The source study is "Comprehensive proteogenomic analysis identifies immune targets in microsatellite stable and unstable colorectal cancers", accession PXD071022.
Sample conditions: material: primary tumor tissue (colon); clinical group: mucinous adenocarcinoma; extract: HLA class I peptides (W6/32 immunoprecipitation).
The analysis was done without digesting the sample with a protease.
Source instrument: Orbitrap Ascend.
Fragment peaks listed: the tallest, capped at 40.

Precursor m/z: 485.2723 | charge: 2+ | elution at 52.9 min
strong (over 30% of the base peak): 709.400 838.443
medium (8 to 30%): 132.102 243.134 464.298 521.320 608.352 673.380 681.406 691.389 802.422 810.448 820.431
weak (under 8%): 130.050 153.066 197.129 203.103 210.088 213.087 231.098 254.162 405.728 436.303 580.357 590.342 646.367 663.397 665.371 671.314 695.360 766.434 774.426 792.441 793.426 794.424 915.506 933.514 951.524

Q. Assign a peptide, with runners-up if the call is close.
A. RPPLGSTEL 0.99

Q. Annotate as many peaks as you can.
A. 132.102: y1 +L; 254.162: b2 +RP; 464.298: b4 +PL; 521.320: b5 +G; 608.352: b6 +S; 709.400: b7 +T; 838.443: b8 +E; 243.134: y2-H2O; 590.342: b6-H2O; 691.389: b7-H2O; 820.431: b8-H2O; 436.303: a4; 580.357: a6; 681.406: a7; 810.448: a8; 203.103: TE-CO internal; 213.087: TE-H2O internal; 231.098: TE internal

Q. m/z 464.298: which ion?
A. For m/z 464.298, the assignment is b4: the first 4 residues (RPPL), charge 1+.

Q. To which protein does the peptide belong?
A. Lamina-associated polypeptide 2, isoform alpha (TMPO, P42166), residues 230 to 238.

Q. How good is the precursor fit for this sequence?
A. Calculated m/z 485.2718 implies an error of +1.0 ppm.